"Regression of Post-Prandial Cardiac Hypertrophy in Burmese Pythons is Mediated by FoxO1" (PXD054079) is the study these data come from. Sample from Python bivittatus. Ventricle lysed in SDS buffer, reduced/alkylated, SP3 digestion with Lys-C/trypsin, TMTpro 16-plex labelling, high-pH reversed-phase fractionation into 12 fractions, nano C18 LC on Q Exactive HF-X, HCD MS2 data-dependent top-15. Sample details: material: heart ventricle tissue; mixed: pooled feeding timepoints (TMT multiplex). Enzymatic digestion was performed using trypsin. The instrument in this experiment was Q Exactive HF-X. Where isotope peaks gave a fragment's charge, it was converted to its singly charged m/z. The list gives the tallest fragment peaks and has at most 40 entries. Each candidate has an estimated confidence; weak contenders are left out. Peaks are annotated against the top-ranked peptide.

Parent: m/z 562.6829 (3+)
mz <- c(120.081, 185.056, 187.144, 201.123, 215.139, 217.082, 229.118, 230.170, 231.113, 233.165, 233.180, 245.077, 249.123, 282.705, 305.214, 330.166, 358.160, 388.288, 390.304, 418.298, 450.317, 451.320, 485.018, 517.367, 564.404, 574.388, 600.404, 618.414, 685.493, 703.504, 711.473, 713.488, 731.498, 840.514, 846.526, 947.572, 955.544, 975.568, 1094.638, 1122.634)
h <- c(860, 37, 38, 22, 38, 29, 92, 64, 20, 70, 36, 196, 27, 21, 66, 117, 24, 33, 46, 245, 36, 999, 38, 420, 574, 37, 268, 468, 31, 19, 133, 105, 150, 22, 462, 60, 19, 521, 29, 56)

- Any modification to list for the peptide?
  Yes, this peptide has a TMTpro tag on the N-terminus and a TMTpro tag on K9.

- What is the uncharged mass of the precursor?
  Neutral mass: 1685.027 Da; formula: (m/z − 1.00728) × 3.

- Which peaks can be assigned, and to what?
  y1 +K[TMTpro] at 451.320; y2 +L at 564.404; y2^2 at 282.705; y3 +F at 711.473; y4 +E at 840.514; y5 +D at 955.544; b1 +[TMTpro]-L at 418.298; b2 +V at 517.367; b3 +T at 618.414; b4 +L at 731.498; b5 +D at 846.526; b6 +E at 975.568; b7 +F at 1122.634; b3-H2O at 600.404; b4-H2O at 713.488; a1 at 390.304; a4 at 703.504; a6 at 947.572; a7 at 1094.638; internal-TL-CO at 187.144; internal-VT at 201.123; internal-TL at 215.139; internal-DE-CO at 217.082; internal-LD at 229.118; internal-DE at 245.077; internal-TLD at 330.166; internal-LDE at 358.160; imm F at 120.081; cleaved tag at 305.214

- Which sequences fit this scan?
  1. [TMTpro]-LVTLDEFLK[TMTpro]: 99%

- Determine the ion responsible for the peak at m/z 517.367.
  The ion at m/z 517.367 is b2, corresponding to the first 2 residues (LV), charge 1+.